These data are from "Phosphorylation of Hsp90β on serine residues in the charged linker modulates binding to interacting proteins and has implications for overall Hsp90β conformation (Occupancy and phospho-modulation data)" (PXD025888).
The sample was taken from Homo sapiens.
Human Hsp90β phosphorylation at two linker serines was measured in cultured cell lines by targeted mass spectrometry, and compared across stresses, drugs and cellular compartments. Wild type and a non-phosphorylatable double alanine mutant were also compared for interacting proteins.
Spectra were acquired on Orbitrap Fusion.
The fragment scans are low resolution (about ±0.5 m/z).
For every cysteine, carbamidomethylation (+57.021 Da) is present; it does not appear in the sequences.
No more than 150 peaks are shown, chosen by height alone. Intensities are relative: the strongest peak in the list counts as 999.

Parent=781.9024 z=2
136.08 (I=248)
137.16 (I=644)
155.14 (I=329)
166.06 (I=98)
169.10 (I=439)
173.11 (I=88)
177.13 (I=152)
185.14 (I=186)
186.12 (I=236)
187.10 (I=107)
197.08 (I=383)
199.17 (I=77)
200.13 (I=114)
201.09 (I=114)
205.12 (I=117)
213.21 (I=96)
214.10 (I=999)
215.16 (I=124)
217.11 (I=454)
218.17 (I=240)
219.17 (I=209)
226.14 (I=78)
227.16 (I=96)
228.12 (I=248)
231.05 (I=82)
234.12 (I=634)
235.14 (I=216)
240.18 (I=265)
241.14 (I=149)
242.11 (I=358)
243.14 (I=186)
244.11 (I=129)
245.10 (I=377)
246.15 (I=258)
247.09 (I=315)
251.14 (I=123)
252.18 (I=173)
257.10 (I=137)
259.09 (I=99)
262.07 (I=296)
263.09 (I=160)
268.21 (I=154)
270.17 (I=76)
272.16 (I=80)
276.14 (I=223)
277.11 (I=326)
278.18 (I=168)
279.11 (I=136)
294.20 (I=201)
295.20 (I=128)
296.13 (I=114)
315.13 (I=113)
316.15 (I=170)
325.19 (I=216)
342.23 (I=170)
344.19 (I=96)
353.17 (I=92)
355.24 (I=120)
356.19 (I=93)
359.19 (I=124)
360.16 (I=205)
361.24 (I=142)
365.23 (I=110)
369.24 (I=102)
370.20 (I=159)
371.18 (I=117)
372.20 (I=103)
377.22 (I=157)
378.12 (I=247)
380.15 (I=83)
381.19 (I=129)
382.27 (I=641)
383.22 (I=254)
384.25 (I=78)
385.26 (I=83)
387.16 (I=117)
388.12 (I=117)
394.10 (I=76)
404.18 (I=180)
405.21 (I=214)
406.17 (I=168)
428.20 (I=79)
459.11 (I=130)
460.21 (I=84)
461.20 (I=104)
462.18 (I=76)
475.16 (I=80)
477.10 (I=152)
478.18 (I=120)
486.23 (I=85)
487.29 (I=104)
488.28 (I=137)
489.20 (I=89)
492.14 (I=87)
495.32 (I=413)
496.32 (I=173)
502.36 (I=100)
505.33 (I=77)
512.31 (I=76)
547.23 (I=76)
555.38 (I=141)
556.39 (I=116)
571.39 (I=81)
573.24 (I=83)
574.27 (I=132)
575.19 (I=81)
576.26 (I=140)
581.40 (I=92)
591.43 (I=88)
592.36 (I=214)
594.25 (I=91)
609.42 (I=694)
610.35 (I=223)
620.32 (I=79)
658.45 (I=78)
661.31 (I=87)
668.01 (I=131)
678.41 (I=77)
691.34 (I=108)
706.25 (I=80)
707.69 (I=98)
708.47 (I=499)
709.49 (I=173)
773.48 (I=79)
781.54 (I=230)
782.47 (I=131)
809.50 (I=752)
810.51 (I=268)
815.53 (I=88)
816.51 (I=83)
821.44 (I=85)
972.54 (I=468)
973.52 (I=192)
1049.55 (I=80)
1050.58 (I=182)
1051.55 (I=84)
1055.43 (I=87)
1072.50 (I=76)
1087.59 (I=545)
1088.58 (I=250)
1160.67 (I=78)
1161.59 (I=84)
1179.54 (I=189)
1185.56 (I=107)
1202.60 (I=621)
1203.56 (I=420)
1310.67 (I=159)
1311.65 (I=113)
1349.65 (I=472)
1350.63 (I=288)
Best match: VNFDDYTVNLGGLK(+8.01), almost certain
Modified residues: a heavy SILAC label on K14
Chemical formula: C64[13C]6H107N15[15N]2O23
Calculated monoisotopic mass: 1561.7868 Da
Mass error: +2.2 ppm
Explained intensity: 40%
Species: Homo sapiens
Neutral mass: 1561.790 Da
Fragment assignments: imm Y 136.08; y1-H2O 137.16; y1 155.14; a2 186.12; b2-NH3 197.08; b2 214.10; y2-NH3 251.14; y2 268.21; y3 325.19; b3-NH3 344.19; y4-NH3 365.23; y4 382.27; b4-NH3 459.11; y5 495.32; y5 iso1 496.32; b5-H2O 573.24; b5-NH3 574.27; y6-NH3 592.36; y6 609.42; y6 iso1 610.35; y7 708.47; y7 iso1 709.49; y8 809.50; y8 iso1 810.51; y9 972.54; y9 iso1 973.52; y10 1087.59; y10 iso1 1088.58; y11-NH3 1185.56; y11 1202.60; y11 iso1 1203.56; y12 1349.65; y12 iso1 1350.63